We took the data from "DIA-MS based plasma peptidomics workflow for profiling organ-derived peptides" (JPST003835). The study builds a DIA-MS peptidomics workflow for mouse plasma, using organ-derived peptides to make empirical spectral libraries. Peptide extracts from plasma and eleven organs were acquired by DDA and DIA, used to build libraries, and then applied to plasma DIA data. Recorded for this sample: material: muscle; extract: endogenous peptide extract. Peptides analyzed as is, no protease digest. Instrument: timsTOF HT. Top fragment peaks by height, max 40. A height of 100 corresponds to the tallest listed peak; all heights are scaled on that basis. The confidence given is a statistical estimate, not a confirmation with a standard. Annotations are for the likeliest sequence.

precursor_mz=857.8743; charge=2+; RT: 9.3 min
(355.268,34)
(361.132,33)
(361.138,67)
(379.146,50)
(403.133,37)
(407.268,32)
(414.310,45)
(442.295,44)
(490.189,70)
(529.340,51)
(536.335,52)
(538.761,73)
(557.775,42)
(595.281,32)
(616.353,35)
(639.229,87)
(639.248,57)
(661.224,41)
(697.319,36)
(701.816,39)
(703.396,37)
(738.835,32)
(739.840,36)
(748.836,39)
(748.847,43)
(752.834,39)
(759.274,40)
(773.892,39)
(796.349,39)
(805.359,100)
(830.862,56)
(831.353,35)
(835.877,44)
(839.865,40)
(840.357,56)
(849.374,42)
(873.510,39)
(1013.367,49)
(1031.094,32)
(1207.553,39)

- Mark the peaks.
  355.268 [b3], 361.138 [y4-H2O], 379.146 [y4], 442.295 [b4], 529.340 [b5], 538.761 [b11(2+)], 595.281 [b12-H2O(2+)], 639.229 [y6], 697.319 [b14(2+)], 703.396 [b7], 752.834 [b15-H2O(2+)], 796.349 [b16-H2O(2+)], 805.359 [b16(2+)], 849.374 [precursor-NH3(2+)], 1207.553 [b12]

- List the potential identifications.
  KIISSSSDGSNMEGESS (prob. 98%)

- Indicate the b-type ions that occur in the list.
  b3, b4, b5, b7, b11, b12, b14 and b16.